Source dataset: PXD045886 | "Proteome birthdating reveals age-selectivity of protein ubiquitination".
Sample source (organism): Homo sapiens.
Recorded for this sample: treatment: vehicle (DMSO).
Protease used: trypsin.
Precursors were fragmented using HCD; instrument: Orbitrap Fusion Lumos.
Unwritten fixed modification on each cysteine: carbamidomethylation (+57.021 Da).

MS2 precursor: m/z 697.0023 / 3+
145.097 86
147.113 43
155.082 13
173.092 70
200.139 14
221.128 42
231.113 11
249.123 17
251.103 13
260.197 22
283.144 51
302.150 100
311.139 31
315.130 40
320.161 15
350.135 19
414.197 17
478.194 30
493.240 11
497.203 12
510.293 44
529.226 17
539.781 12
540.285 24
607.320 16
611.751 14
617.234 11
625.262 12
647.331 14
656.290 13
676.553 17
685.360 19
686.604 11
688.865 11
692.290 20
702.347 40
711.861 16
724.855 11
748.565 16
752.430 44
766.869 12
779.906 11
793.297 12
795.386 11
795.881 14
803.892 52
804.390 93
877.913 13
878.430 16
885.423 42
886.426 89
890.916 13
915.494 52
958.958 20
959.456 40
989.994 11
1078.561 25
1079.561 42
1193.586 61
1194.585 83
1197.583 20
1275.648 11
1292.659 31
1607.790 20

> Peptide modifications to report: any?
Yes, report a diglycine remnant of ubiquitin on K12.

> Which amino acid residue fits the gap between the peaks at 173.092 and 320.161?
That is a gap of 147.069, so it matches phenylalanine (F) (residue mass 147.068).

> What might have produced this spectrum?
ATFYGEQVDYYK[+114.0429]SYIK, probability 0.99

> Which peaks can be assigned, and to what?
145.097 a2, 147.113 y1, 155.082 b2-H2O, 173.092 b2, 221.128 int TF-CO, 231.113 int TF-H2O, 249.123 int TF, 251.103 int SY, 260.197 y2, 283.144 int FY-CO, 302.150 b3-H2O, 311.139 int FY, 315.130 int GEQ, 320.161 b3, 350.135 int YGE, 414.197 int GEQV, 478.194 int YGEQ, 493.240 int YK[+114.0429]S, 497.203 int FYGE, 510.293 y4, 539.781 y7++, 702.347 y10-NH3++, 752.430 y5, 766.869 y11-NH3++, 795.386 y12-NH3++, 795.881 y12-NH3++ 13C, 803.892 y12++, 804.390 y12++ 13C, 885.423 y13++, 915.494 y6, 958.958 y14++, 959.456 y14++ 13C, 1078.561 y7, 1193.586 y8, 1194.585 y8 13C, 1292.659 y9

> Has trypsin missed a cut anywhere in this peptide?
No site was missed.

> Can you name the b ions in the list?
b2 and b3.

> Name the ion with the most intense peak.
m/z 302.150, ion b3-H2O, the first 3 residues (ATF), charge 1+ after loss of water.